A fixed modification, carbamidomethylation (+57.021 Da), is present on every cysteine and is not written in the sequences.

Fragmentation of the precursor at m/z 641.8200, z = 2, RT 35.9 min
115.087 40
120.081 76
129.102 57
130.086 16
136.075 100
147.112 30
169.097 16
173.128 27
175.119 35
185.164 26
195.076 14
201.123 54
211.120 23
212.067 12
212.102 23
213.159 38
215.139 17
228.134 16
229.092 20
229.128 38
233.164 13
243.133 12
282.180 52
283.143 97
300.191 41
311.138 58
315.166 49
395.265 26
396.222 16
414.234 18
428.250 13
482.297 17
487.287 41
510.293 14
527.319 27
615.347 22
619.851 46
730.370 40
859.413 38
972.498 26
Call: YFIEN[+0.9840]GAPSGVK (secure)
Mods: deamidation on N5
Elemental formula: C59H87N13O19
Monoisotopic mass: 1281.6241 Da
Error: +1.0 ppm
Backbone bonds with an ion: 6 of 11
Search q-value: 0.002
Neutral mass: 1281.625 Da
Residues whose order the peaks leave open: Y1-F2, G6-A7, P8-V11
Assignments: 147.112 y1, 487.287 y5, 615.347 y7, 730.370 y8, 859.413 y9, 972.498 y10, 311.138 b2, 129.102 y1-H2O, 130.086 y1-NH3, 283.143 a2, 169.097 int AP, 215.139 int IE-CO, 243.133 int IE, 120.081 immonium F, 136.075 immonium Y

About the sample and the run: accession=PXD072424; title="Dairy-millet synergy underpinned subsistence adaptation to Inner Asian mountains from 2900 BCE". The sample: organism: Homo sapiens; material: dental calculus; extract: EDTA demineralization, FASP tryptic digest. Digestion protease: trypsin. The mass spectrometer was Q Exactive HF.